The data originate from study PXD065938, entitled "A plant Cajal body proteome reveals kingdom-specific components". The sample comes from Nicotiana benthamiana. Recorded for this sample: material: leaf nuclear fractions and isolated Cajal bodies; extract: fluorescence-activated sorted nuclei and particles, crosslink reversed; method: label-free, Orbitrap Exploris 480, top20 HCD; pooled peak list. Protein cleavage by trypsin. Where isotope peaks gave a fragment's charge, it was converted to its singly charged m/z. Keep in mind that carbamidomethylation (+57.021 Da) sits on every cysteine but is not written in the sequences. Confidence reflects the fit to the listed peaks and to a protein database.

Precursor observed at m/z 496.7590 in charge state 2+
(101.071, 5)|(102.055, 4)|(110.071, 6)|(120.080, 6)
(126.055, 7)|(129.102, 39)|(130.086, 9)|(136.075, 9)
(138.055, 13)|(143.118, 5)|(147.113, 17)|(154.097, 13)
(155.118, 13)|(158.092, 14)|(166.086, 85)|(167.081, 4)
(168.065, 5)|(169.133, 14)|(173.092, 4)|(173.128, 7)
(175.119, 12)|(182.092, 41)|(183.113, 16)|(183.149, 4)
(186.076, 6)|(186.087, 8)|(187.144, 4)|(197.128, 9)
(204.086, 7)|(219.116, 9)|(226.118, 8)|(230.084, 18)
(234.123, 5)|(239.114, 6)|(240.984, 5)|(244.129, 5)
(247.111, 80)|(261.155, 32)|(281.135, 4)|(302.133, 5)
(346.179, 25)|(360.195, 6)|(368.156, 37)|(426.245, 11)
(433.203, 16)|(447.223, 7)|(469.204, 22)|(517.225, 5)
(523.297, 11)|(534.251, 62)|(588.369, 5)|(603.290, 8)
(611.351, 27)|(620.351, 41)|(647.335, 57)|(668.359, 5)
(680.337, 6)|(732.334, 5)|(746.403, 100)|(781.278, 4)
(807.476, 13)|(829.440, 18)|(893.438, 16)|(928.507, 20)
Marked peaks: 147.11 [y1 +K], 261.16 [y2 +N], 433.20 [y4 +GD], 534.25 [y5 +T], 647.34 [y6 +I], 746.40 [y7 +V], 893.44 [y8 +M(ox)], 447.22 [y8^2], 247.11 [b2 +VM(ox)], 346.18 [b3 +V], 129.10 [y1-H2O], 130.09 [y1-NH3], 244.13 [y2-NH3], 517.23 [y5-NH3], 829.44 [y8-CH4SO], 183.11 [b2-CH4SO], 668.36 [b7-CH4SO], 219.12 [a2], 360.20 [int M(ox)VI]
Assignment: VM(ox)VITGDNK
Reliability: high
Elemental formula: C41H73N11O15S; Calculated monoisotopic mass: 991.5008 Da; Error: +2.6 ppm; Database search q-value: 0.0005